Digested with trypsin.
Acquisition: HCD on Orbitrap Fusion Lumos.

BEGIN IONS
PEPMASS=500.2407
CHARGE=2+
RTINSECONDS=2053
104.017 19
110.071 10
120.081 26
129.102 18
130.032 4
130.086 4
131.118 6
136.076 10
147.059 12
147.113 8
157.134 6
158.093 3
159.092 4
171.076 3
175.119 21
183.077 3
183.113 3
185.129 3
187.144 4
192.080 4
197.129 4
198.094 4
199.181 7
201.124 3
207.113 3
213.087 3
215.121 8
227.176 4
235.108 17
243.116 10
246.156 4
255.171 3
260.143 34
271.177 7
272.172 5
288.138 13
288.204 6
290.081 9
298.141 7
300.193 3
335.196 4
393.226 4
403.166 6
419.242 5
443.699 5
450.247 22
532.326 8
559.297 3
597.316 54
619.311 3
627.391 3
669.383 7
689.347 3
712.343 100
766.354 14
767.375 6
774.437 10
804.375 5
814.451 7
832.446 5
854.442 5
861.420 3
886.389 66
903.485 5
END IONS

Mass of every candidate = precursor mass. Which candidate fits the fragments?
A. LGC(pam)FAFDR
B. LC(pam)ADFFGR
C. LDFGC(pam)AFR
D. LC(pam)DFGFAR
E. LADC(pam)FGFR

LC(pam)DFGFAR, labeled D.

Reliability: 90%
Fragment ions: immonium F 120.081; y(1)-NH3 158.093; y(1) 175.119; y(2) 246.156; a(2) 260.143; b(2) 288.138; int(C(pam)D) 290.081; y(3) 393.226; b(3) 403.166; y(7)^2 443.699; y(4) 450.247; y(5) 597.316; y(6) 712.343; y(7) 886.389